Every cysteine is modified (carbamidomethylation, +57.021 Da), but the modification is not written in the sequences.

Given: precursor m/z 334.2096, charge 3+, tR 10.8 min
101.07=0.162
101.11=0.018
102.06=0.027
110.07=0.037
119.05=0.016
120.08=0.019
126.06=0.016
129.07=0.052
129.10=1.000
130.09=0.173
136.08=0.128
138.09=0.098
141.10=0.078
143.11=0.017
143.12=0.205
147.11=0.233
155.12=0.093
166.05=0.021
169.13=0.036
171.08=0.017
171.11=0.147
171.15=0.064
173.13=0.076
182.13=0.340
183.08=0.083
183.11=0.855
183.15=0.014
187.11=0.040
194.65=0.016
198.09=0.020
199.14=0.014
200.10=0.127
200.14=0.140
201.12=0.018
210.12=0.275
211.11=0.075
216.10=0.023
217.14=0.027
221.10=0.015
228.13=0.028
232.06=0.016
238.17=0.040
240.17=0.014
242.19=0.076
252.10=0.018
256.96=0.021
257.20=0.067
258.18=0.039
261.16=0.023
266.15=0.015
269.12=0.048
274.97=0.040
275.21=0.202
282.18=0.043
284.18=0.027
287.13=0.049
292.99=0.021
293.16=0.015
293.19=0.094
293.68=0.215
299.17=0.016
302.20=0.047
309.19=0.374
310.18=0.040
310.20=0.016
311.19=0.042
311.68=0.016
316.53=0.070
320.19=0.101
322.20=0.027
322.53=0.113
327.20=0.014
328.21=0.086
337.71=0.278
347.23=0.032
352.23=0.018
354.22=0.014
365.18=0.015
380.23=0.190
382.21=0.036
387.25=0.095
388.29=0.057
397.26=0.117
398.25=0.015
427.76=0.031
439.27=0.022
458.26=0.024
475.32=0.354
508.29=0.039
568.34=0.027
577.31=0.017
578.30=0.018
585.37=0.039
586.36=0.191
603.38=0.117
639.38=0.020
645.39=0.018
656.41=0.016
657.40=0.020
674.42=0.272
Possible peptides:
1) QVVAQSLKK (confidence 99%)
Modifications: none
Formula: C44H81N13O13
Matched intensity: 75%
Backbone bonds with an ion: 7 of 8
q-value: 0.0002
Precursor neutral mass: 999.607 Da
Residues whose order the peaks leave open: Q1-V2
Labelled peaks: 147.11 y1 | 275.21 y2 | 388.29 y3 | 194.65 y3++ | 475.32 y4 | 238.17 y4++ | 603.38 y5 | 302.20 y5++ | 674.42 y6 | 337.71 y6++ | 387.25 y7++ | 228.13 b2 | 327.20 b3 | 427.76 b8++ | 129.10 y1-H2O | 130.09 y1-NH3 | 257.20 y2-H2O | 258.18 y2-NH3 | 585.37 y5-H2O | 586.36 y5-NH3 | 293.19 y5-H2O++ | 293.68 y5-NH3++ | 656.41 y6-H2O | 657.40 y6-NH3 | 210.12 b2-H2O | 211.11 b2-NH3 | 309.19 b3-H2O | 310.18 b3-NH3 | 380.23 b4-H2O | 508.29 b5-H2O | 101.07 a1 | 200.14 a2 | 328.21 p-H2O+++ | 143.12 internal VA-CO | 171.11 internal VA | 171.15 internal VV-CO | 173.13 internal SL-CO | 183.11 internal SL-H2O | 198.09 internal QS-H2O | 199.14 internal VV | 200.10 internal AQ | 201.12 internal SL | 216.10 internal QS | 242.19 internal LK | 269.12 internal AQS-H2O | 287.13 internal AQS | 299.17 internal VAQ | 101.11 imm. K

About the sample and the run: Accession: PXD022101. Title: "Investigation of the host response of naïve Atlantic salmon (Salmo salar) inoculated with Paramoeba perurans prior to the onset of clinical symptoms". Organism(s): Salmo salar. Enzymatic digestion was performed using trypsin. Instrument: Q Exactive; fragmentation: HCD.